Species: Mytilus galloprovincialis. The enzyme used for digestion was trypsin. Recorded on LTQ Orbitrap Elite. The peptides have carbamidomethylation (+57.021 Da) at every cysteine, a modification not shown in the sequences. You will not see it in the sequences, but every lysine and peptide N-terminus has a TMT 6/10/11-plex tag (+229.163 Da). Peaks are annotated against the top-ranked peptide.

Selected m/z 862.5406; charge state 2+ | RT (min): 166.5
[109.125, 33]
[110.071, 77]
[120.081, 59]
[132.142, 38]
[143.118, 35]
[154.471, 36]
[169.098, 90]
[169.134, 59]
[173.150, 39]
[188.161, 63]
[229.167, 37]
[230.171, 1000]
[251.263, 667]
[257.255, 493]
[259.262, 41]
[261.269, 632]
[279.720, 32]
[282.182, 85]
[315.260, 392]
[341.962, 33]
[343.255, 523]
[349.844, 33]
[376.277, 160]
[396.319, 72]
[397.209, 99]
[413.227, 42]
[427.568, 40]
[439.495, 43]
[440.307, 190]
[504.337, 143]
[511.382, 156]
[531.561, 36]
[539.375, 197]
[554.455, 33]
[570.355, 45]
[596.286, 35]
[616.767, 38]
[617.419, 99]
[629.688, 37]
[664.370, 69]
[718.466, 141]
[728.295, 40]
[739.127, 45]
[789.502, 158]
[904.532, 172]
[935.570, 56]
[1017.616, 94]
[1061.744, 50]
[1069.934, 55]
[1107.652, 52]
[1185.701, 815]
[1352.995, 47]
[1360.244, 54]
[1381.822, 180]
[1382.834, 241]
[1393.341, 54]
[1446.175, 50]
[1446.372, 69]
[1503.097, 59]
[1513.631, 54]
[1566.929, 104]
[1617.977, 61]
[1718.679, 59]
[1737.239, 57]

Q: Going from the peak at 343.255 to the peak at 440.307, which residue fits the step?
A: Difference 97.052, in line with proline (P) (residue mass 97.053).

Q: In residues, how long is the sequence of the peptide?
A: 12 residues long.

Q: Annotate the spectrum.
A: 376.28 [y1 +K], 504.34 [y2 +Q], 617.42 [y3 +L], 718.47 [y4 +T], 789.50 [y5 +A], 904.53 [y6 +D], 1017.62 [y7 +L], 1185.70 [y9 +PA], 1381.82 [y11 +PV], 343.26 [b1 +L], 440.31 [b2 +P], 539.38 [b3 +V], 935.57 [b7], 1107.65 [b9 +AT], 315.26 [a1], 511.38 [a3], 169.10 [PA internal], 282.18 [PAL internal], 397.21 [PALD internal], 230.17 [tag ion], 1382.83 [y11 M+1]

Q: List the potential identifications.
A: LPVPALDATLQK
Estimated confidence: 99%

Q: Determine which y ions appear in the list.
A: y1, y2, y3, y4, y5, y6, y7, y9 and y11.